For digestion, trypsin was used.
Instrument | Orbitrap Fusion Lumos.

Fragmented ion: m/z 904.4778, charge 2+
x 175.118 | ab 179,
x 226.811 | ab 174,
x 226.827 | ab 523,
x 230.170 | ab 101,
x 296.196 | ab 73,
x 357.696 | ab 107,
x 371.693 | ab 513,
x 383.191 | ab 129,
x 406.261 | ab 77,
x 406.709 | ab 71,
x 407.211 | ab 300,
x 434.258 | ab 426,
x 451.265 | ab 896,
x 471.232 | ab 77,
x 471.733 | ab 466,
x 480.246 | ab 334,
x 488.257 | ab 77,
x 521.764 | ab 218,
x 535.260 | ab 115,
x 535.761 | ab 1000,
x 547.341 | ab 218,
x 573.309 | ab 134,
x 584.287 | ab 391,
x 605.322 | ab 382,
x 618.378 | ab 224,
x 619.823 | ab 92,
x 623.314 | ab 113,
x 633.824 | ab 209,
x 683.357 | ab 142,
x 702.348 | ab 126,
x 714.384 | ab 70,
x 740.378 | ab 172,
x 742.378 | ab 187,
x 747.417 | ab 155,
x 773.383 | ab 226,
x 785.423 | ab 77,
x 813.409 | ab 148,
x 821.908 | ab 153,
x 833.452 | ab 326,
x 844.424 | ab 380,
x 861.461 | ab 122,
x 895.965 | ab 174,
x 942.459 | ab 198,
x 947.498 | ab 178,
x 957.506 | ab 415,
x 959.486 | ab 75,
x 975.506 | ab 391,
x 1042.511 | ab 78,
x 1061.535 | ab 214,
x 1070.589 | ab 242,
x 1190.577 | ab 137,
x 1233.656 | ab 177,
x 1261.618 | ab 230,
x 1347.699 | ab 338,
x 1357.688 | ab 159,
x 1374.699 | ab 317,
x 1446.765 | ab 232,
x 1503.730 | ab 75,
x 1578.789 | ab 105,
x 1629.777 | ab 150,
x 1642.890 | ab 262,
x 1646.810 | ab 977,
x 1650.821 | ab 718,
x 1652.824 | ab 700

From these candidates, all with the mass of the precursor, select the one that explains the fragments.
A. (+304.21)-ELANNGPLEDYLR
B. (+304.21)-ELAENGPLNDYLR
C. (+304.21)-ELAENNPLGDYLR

Answer: C
Number of matched b and y ions: 9 for A, 13 for B and 16 for C.

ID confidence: secure
Peak annotations: 175.118 = y1, 451.265 = y3, 623.314 = y5, 833.452 = y7, 947.498 = y8, 1061.535 = y9, 1190.577 = y10, 1261.618 = y11, 1374.699 = y12, 434.258 = b1, 547.341 = b2, 618.378 = b3, 747.417 = b4, 861.461 = b5, 975.506 = b6, 1357.688 = b10, 1503.730 = b11-NH3, 406.261 = a1, 895.965 = precursor-NH3^2, 383.191 = internal PLGD
Another precursor seems to contribute: (+304.21)-NADHAEQPVVNYLLAAEAAQQR [z=3] - 573.309 = y5, 605.322 = b3, 702.348 = y6, 742.378 = b4, 773.383 = y7, 844.424 = y8, 942.459 = b6, 957.506 = y9, 1070.589 = y10, 1233.656 = y11, 1347.699 = y12, 1446.765 = y13, 1642.890 = y15